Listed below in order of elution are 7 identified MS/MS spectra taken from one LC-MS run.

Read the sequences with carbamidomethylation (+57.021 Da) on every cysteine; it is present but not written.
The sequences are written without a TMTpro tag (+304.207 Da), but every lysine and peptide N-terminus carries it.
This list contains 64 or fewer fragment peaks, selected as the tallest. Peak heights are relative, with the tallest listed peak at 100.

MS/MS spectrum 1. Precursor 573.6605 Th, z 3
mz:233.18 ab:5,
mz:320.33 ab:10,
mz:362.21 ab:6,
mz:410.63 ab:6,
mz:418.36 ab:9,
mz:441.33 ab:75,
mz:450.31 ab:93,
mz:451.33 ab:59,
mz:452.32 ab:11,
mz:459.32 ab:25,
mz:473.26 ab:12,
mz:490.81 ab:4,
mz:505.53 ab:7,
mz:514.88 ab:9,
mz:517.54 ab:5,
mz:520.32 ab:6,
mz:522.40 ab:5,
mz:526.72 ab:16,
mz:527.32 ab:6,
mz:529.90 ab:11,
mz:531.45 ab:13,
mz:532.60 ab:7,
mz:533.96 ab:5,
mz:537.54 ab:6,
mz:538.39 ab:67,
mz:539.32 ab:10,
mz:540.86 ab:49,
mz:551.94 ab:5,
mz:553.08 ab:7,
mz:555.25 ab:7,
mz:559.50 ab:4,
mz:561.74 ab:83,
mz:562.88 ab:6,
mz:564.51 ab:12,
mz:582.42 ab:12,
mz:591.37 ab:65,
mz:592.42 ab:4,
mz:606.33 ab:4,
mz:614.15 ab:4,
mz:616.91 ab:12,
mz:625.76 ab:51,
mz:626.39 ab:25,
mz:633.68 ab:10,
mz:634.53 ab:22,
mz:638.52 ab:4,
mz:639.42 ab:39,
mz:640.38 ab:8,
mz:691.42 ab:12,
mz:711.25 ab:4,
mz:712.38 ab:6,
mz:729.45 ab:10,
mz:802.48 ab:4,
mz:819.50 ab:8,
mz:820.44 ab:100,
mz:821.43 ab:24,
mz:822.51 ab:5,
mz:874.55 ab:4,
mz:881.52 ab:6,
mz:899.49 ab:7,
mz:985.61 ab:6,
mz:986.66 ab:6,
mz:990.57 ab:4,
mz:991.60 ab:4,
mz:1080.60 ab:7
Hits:
- LICEPYTSK [very strong]
Matched intensity: 67%
Bond coverage: 8 of 8
Protein: Prominin-1 (PROM1, O43490)
Taxon: Homo sapiens
Measured neutral mass: 1717.960 Da
Fragment assignments: y3++ 320.33; b1 418.36; y5-H2O++ 441.33; y5++ 450.31; y1 451.33; y1 isotope 452.32; b5++ 459.32; y6++ 514.88; y2-H2O 520.32; b2 531.45; y2 538.39; y2 isotope 539.32; b6++ 540.86; b7-H2O++ 582.42; b7++ 591.37; b8-H2O++ 625.76; y3 639.42; y3 isotope 640.38; b3 691.42; b4 820.44; b4 isotope 821.43; y5-H2O 881.52; b6 1080.60

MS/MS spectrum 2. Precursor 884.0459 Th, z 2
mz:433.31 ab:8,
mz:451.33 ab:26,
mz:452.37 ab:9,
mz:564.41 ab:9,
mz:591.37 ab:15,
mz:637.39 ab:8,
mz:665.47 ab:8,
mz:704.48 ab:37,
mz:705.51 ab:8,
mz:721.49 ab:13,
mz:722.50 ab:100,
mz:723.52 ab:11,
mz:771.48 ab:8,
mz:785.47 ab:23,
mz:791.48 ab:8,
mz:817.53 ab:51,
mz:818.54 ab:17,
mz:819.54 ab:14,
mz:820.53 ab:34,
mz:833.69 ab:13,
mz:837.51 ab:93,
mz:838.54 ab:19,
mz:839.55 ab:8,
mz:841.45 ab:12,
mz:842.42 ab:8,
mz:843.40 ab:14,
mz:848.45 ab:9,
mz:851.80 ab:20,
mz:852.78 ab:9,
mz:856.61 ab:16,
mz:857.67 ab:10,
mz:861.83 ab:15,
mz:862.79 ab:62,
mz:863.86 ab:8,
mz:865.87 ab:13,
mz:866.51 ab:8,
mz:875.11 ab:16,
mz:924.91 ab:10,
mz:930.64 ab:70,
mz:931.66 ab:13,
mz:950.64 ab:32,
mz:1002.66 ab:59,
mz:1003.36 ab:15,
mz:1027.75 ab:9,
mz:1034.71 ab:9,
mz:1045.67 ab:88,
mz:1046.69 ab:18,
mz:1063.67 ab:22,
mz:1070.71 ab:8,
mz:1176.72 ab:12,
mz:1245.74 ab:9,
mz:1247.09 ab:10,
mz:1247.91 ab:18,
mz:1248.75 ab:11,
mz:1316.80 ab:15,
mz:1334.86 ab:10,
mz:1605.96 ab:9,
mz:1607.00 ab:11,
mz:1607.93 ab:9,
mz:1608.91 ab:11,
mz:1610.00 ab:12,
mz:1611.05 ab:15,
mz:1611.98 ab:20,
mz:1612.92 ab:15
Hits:
- IFRYFATLK [strong]
Matched intensity: 12%
Bond coverage: 4 of 8
Protein: Calcium uptake protein 1, mitochondrial (MICU1, Q9BPX6)
Taxon: Homo sapiens
Measured neutral mass: 1766.077 Da
Fragment assignments: y1-H2O or y5-H2O++ 433.31; y1 451.33; y1 isotope 452.37; y2 564.41; y3 665.47; b3-NH3 704.48; b3-NH3 isotope 705.51; b3 721.49; b4-H2O or y5-NH3 866.51; precursor-H2O++ 875.11; b8 1316.80

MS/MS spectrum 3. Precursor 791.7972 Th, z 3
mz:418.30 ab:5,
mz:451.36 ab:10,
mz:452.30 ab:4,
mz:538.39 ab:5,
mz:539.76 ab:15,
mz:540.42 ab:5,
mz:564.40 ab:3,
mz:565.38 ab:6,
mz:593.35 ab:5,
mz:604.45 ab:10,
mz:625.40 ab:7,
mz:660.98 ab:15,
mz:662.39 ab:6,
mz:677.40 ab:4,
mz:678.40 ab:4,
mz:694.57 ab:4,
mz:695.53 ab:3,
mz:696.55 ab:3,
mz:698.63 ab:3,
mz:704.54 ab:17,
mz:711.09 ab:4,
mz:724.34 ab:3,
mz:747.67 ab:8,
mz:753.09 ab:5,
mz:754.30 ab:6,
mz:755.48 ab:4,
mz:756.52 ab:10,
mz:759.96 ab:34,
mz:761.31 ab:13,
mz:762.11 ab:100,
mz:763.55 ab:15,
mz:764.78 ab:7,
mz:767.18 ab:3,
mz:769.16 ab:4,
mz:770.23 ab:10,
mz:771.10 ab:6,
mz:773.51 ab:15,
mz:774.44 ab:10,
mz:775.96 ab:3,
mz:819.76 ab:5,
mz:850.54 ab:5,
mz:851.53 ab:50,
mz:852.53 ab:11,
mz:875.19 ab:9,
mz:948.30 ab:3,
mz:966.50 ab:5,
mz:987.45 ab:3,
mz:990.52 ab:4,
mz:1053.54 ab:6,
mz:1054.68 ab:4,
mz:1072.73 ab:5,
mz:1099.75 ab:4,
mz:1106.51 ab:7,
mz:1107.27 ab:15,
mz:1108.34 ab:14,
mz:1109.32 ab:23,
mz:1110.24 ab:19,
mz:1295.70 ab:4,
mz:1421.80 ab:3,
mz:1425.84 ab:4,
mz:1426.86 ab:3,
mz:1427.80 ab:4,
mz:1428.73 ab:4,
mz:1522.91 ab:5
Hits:
- KLLDELSDPESSK [very strong]
Matched intensity: 46%
Bond coverage: 9 of 12
Protein: DmX-like protein 2 (DMXL2, Q8TDJ6)
Taxon: Homo sapiens
Measured neutral mass: 2372.370 Da
Fragment assignments: y1 451.36; y1 isotope 452.30; y2 538.39; b4++ 539.76; b5++ 604.45; y3 625.40; b6++ 660.98; b7++ 704.54; b8++ 762.11; b2 850.54; y5 851.53; y5 isotope 852.53; b10++ 875.19; y6 966.50; y7 1053.54; y7 isotope 1054.68; y9 1295.70; b8 1522.91

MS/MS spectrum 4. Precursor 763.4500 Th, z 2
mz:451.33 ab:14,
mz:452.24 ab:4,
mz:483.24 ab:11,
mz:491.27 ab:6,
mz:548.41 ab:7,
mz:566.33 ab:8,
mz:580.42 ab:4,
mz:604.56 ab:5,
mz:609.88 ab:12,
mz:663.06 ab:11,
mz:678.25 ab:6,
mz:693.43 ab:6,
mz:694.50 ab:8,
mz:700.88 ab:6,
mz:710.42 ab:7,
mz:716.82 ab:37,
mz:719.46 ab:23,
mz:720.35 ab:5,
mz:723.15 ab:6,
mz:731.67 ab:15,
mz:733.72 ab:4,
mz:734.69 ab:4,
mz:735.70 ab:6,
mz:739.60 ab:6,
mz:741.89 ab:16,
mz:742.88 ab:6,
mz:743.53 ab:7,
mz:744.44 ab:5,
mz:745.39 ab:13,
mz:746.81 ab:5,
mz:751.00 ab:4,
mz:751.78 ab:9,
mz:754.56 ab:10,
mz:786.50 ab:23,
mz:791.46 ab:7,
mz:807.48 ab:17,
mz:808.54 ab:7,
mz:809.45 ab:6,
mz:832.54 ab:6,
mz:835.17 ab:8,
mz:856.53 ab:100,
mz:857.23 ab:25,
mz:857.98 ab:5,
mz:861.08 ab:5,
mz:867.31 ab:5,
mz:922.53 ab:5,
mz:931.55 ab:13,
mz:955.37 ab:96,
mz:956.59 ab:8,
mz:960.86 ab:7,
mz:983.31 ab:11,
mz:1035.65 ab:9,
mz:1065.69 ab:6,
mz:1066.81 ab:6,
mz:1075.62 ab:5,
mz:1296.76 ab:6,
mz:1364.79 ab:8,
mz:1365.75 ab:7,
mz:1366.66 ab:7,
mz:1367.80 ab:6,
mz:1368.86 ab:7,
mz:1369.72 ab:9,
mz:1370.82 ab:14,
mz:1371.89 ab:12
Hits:
- WLDINEK [strong]
Matched intensity: 17%
Bond coverage: 6 of 6
Protein: Nesprin-2 (SYNE2, Q8WXH0)
Taxon: Homo sapiens
Measured neutral mass: 1524.885 Da
Fragment assignments: y1 451.33; y1 isotope 452.24; b1 491.27; y2 580.42; b2 604.56; y3 694.50; b3 719.46; b3 isotope 720.35; precursor-H2O++ 754.56; y4 807.48; y4 isotope 808.54; b4 832.54; y5 922.53; y6 1035.65; b6 1075.62

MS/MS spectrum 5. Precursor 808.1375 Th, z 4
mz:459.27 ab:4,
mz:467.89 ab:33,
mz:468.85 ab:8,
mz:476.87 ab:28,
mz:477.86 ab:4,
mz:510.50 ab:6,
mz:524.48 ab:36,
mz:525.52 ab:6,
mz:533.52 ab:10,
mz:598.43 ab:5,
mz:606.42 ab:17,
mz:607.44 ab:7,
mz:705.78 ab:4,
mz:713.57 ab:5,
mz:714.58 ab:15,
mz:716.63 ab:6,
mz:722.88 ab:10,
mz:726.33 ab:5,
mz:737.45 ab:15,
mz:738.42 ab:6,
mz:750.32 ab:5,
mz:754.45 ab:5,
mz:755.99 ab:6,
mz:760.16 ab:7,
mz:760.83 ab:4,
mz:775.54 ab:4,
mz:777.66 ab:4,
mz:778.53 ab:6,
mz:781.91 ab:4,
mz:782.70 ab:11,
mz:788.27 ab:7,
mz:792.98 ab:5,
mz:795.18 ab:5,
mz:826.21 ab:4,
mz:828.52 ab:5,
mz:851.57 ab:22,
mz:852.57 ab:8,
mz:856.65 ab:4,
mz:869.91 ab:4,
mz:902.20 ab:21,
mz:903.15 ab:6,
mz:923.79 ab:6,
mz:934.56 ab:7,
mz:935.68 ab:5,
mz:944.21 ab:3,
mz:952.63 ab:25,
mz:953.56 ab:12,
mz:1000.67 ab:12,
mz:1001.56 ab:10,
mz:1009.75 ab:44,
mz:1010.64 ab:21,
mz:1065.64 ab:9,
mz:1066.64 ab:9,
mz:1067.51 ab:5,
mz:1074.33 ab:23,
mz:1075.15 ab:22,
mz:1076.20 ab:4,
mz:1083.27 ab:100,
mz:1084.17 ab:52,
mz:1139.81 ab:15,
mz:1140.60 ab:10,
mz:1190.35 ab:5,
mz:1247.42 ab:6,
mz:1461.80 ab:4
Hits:
- STLMNTLFNTTFETEEASHHEACVR [strong]
Matched intensity: 48%
Bond coverage: 10 of 24
Protein: Septin-8 (SEPTIN8, Q92599)
Taxon: Homo sapiens
Measured neutral mass: 3228.521 Da
Fragment assignments: b6++ 476.87; y10++ 598.43; b3 606.42; b3 isotope 607.44; y12++ 713.57; b10++ 714.58; b4 737.45; b4 isotope 738.42; b5 or y14++ 851.57; y15++ 902.20; b6-H2O 934.56; b6-H2O isotope 935.68; y16++ or b6 952.63; y17-H2O++ 1000.67; y17++ 1009.75; b7 1065.64; y9 1066.64; y9 isotope 1067.51; y18++ 1083.27; y19++ 1139.81; y20++ 1190.35

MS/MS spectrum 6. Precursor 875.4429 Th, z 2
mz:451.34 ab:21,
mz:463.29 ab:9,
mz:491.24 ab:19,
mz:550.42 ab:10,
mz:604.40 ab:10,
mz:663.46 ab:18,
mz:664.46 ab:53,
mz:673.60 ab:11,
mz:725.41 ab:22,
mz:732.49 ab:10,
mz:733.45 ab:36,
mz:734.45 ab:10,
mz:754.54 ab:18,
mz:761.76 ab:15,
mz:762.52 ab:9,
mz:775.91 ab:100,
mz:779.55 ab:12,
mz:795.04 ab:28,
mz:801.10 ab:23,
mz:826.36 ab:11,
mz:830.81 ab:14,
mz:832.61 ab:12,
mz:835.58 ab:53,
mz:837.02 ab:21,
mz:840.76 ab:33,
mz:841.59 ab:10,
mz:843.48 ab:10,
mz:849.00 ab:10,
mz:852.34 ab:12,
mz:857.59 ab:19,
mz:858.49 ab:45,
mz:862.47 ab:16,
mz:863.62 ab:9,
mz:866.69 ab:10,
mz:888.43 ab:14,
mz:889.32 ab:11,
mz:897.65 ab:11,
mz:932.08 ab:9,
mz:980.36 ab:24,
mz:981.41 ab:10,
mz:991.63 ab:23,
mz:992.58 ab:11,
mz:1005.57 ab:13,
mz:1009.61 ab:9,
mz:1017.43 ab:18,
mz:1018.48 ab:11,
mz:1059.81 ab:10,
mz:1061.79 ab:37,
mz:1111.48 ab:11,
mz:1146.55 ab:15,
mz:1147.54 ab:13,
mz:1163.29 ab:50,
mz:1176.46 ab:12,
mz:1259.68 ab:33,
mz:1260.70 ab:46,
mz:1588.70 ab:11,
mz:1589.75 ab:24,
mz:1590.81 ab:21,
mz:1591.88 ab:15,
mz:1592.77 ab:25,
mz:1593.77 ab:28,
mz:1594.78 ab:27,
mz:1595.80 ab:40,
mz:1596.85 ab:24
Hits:
- WLEEFTSQYSR [strong]
Matched intensity: 20%
Bond coverage: 5 of 10
Protein: Ubiquitin carboxyl-terminal hydrolase 30 (USP30, Q70CQ3)
Taxon: Homo sapiens
Measured neutral mass: 1748.871 Da
Fragment assignments: a1 463.29; b1 491.24; b2 604.40; b3 733.45; b3 isotope 734.45; b4 862.47; b4 isotope 863.62; precursor-H2O++ 866.69; y7 888.43; b5-H2O 991.63; b5-H2O isotope 992.58; b5 1009.61; y8 1017.43; y8 isotope 1018.48; y9 1146.55; y9 isotope 1147.54; y10 1259.68

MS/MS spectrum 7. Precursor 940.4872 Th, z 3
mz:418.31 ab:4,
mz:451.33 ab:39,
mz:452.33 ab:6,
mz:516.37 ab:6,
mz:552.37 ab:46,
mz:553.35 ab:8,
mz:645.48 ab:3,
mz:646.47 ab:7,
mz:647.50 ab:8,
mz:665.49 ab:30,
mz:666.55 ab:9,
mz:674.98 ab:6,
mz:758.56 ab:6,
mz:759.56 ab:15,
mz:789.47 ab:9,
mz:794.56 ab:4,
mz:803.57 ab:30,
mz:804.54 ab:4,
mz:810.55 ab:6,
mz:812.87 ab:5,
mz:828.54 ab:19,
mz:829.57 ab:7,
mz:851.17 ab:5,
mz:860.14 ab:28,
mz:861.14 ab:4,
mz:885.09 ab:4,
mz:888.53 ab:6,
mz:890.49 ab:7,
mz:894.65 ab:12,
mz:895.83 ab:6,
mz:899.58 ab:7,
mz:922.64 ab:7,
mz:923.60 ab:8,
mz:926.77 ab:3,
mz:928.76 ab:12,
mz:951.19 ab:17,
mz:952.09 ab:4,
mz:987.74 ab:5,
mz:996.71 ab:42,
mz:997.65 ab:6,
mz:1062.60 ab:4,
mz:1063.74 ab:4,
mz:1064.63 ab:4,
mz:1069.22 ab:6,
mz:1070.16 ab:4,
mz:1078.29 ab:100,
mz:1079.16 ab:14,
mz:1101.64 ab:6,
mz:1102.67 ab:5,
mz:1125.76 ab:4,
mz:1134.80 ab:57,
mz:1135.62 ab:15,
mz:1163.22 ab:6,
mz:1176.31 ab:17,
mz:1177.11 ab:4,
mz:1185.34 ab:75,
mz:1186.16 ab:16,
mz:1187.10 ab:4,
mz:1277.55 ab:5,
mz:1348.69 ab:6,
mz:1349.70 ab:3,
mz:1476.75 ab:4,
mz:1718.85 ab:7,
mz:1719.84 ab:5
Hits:
- SFSYTGDSQAQELCLYLTK [very strong]
Matched intensity: 74%
Bond coverage: 12 of 18
Protein: Gamma-tubulin complex component 2 (TUBGCP2, Q9BSJ2)
Taxon: Homo sapiens
Measured neutral mass: 2818.440 Da
Fragment assignments: y1 451.33; y1 isotope 452.33; y2 552.37; y2 isotope 553.35; y3-H2O 647.50; y3 665.49; y3 isotope 666.55; b10++ 674.98; b4 789.47; b12-H2O++ 794.56; b12++ 803.57; y4-H2O 810.55; y4 828.54; y4 isotope 829.57; b13++ 860.14; b5 890.49; y5-H2O 923.60; b15++ 996.71; b7 1062.60; b16-H2O++ 1069.22; b16++ 1078.29; y6 1101.64; y6 isotope 1102.67; b17-H2O++ 1125.76; b17++ 1134.80; b18-H2O++ 1176.31; b18++ 1185.34; b9 1277.55; b10 1348.69; b10 isotope 1349.70; b11 1476.75; b13 1718.85; b13 isotope 1719.84

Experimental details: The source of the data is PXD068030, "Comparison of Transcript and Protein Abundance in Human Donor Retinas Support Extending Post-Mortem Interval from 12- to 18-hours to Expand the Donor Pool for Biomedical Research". The origin of the sample is Homo sapiens. Recorded for this sample: material: retina (macular punch inferior to fovea); mixed in multiplex: post-mortem interval 12 h and 18 h, 7 donors; fraction: high pH fraction 30% acetonitrile. Peptides were generated by digestion with trypsin. Measured on Orbitrap Eclipse (CID). Expect fragment mass errors of up to 0.5 m/z.